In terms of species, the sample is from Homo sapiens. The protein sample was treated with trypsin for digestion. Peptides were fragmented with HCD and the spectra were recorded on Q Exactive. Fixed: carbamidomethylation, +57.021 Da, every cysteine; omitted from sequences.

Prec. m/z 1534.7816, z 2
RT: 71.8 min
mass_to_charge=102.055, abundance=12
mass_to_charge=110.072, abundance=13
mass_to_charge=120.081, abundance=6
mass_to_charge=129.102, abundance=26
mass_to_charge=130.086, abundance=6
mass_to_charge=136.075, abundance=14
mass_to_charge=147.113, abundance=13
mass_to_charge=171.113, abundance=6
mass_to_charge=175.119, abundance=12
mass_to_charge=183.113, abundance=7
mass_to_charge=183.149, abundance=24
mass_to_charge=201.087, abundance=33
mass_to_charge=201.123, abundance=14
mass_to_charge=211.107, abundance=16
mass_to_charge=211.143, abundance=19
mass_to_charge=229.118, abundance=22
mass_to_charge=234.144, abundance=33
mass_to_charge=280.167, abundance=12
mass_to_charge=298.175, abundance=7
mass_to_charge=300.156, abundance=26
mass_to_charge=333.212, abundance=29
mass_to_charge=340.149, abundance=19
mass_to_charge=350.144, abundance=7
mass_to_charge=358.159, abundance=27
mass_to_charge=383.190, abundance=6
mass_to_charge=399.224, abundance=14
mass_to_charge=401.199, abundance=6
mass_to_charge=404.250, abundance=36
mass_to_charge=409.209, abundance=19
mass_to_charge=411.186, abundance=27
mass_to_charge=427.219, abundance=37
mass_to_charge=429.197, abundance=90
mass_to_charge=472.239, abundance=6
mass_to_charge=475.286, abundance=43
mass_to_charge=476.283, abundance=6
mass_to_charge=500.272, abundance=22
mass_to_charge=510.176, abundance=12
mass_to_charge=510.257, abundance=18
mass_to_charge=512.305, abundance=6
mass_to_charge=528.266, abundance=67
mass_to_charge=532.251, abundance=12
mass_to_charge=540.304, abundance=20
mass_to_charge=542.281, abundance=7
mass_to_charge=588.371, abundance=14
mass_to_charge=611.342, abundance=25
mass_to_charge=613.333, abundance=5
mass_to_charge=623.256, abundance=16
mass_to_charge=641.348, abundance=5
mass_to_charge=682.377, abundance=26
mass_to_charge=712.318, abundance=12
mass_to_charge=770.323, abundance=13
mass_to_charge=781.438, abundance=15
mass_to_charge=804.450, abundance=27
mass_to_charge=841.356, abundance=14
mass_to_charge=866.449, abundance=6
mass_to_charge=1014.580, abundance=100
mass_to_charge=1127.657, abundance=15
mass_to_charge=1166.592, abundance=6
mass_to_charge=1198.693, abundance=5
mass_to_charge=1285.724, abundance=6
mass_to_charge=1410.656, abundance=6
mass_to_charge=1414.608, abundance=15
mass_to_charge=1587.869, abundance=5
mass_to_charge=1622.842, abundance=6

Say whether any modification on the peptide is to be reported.
None to report.

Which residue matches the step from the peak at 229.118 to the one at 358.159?
They sit 129.041 apart, and that matches glutamate (E) (residue mass 129.043).

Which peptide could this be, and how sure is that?
1. EVEAVIPDHCIFASNTSALPISEIAAVSK	99%

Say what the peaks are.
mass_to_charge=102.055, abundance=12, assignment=a1
mass_to_charge=110.072, abundance=13, assignment=Imm-H
mass_to_charge=120.081, abundance=6, assignment=Imm-F
mass_to_charge=129.102, abundance=26, assignment=y1-H2O
mass_to_charge=130.086, abundance=6, assignment=y1-NH3
mass_to_charge=136.075, abundance=14, assignment=unassigned
mass_to_charge=147.113, abundance=13, assignment=y1
mass_to_charge=171.113, abundance=6, assignment=int(AV)
mass_to_charge=175.119, abundance=12, assignment=unassigned
mass_to_charge=183.113, abundance=7, assignment=unassigned
mass_to_charge=183.149, abundance=24, assignment=int(IP-CO)
mass_to_charge=201.087, abundance=33, assignment=int(EA)
mass_to_charge=201.123, abundance=14, assignment=a2
mass_to_charge=211.107, abundance=16, assignment=b2-H2O
mass_to_charge=211.143, abundance=19, assignment=int(IP)
mass_to_charge=229.118, abundance=22, assignment=b2
mass_to_charge=234.144, abundance=33, assignment=y2
mass_to_charge=280.167, abundance=12, assignment=int(PIS-H2O)
mass_to_charge=298.175, abundance=7, assignment=int(PIS)
mass_to_charge=300.156, abundance=26, assignment=int(VEA)
mass_to_charge=333.212, abundance=29, assignment=y3
mass_to_charge=340.149, abundance=19, assignment=b3-H2O
mass_to_charge=350.144, abundance=7, assignment=int(PDH)
mass_to_charge=358.159, abundance=27, assignment=b3
mass_to_charge=383.190, abundance=6, assignment=unassigned
mass_to_charge=399.224, abundance=14, assignment=int(VEAV)
mass_to_charge=401.199, abundance=6, assignment=a4
mass_to_charge=404.250, abundance=36, assignment=y4
mass_to_charge=409.209, abundance=19, assignment=unassigned
mass_to_charge=411.186, abundance=27, assignment=b4-H2O
mass_to_charge=427.219, abundance=37, assignment=int(PISE)
mass_to_charge=429.197, abundance=90, assignment=b4
mass_to_charge=472.239, abundance=6, assignment=unassigned
mass_to_charge=475.286, abundance=43, assignment=y5
mass_to_charge=476.283, abundance=6, assignment=unassigned
mass_to_charge=500.272, abundance=22, assignment=a5
mass_to_charge=510.176, abundance=12, assignment=int(PDHC)
mass_to_charge=510.257, abundance=18, assignment=b5-H2O
mass_to_charge=512.305, abundance=6, assignment=unassigned
mass_to_charge=528.266, abundance=67, assignment=b5
mass_to_charge=532.251, abundance=12, assignment=unassigned
mass_to_charge=540.304, abundance=20, assignment=int(PISEI)
mass_to_charge=542.281, abundance=7, assignment=unassigned
mass_to_charge=588.371, abundance=14, assignment=y6
mass_to_charge=611.342, abundance=25, assignment=int(PISEIA)
mass_to_charge=613.333, abundance=5, assignment=unassigned
mass_to_charge=623.256, abundance=16, assignment=int(PDHCI)
mass_to_charge=641.348, abundance=5, assignment=b6
mass_to_charge=682.377, abundance=26, assignment=unassigned
mass_to_charge=712.318, abundance=12, assignment=unassigned
mass_to_charge=770.323, abundance=13, assignment=int(PDHCIF)
mass_to_charge=781.438, abundance=15, assignment=unassigned
mass_to_charge=804.450, abundance=27, assignment=y8
mass_to_charge=841.356, abundance=14, assignment=unassigned
mass_to_charge=866.449, abundance=6, assignment=unassigned
mass_to_charge=1014.580, abundance=100, assignment=y10
mass_to_charge=1127.657, abundance=15, assignment=y11
mass_to_charge=1166.592, abundance=6, assignment=unassigned
mass_to_charge=1198.693, abundance=5, assignment=y12
mass_to_charge=1285.724, abundance=6, assignment=y13
mass_to_charge=1410.656, abundance=6, assignment=b12
mass_to_charge=1414.608, abundance=15, assignment=unassigned
mass_to_charge=1587.869, abundance=5, assignment=y16
mass_to_charge=1622.842, abundance=6, assignment=unassigned

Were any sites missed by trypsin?
None were missed.

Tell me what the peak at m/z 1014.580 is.
m/z: 1014.580 | Ion: y10 | Description: the last 10 residues (PISEIAAVSK), charge 1+

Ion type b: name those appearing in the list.
b2, b3, b4, b5, b6 and b12.